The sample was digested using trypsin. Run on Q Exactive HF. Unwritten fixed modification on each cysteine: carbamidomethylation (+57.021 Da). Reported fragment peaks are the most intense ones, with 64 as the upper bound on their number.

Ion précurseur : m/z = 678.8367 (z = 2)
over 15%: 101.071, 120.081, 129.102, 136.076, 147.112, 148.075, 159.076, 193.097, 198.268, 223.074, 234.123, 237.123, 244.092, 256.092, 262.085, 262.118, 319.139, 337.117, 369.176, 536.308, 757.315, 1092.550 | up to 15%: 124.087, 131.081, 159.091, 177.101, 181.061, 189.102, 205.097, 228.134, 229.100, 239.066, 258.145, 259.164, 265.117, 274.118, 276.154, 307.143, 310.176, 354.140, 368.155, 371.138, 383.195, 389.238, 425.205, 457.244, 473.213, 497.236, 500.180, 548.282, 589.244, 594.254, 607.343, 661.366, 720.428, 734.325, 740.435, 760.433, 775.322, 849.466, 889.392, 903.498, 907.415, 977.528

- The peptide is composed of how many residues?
  It has 11 residues.

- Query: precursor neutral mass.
  The calculation (m/z − 1.00728) × 2 returns 1355.659 Da.

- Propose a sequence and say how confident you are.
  {"TYDQELAFLEK": "99%"}

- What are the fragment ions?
  - 101.071: imm Q
- 120.081: imm F
- 129.102: y1-H2O
- 136.076: imm Y
- 147.112: y1
- 237.123: a2
- 258.145: y2-H2O
- 265.117: b2
- 276.154: y2
- 389.238: y3
- 536.308: y4
- 607.343: y5
- 720.428: y6
- 849.466: y7
- 977.528: y8
- 1092.550: y9

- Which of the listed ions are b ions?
  b2.

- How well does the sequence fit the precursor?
  By calculation the m/z is 678.8377, which means an error of -1.5 ppm.